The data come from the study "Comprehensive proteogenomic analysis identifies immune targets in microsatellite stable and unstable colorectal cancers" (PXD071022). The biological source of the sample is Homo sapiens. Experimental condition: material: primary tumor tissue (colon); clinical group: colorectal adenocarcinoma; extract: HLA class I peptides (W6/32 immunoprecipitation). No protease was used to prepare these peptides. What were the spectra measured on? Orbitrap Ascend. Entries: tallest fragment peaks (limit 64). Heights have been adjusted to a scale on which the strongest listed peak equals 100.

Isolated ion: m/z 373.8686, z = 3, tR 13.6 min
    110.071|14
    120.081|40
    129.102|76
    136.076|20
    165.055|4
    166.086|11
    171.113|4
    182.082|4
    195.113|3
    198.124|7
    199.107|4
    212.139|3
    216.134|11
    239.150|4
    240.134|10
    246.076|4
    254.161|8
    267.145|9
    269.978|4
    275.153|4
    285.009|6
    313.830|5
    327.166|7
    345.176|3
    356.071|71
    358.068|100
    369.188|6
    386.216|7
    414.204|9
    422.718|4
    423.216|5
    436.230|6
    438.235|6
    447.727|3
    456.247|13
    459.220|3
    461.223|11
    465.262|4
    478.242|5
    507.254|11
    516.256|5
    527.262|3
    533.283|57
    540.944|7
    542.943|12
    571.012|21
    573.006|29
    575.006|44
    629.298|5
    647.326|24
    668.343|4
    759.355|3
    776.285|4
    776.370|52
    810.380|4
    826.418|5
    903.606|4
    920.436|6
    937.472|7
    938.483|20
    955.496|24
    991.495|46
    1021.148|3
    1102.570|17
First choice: KSKENPRNF, probability 0.99
Modifications: none; Molecular formula: C48H78N16O15; Theoretical neutral mass: 1118.5833 Da; Intensity explained: 32%; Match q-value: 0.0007; Source protein: Transgelin-2 (TAGLN2, P37802); Residues: 154-162; Precursor neutral mass: 1118.584 Da; Order taken from the database: R7-N8
Explained peaks:
ion	m/z
immonium F	120.081
y1	166.086
b2-H2O	198.124
b2-NH3	199.107
b2	216.134
y4^2	267.145
internal-SKE-H2O	327.166
internal-SKE	345.176
y3	436.230
b4-NH3	456.247
internal-SKEN	459.220
y4-NH3	516.256
y4	533.283
y5	647.326
y6	776.370
y8	991.495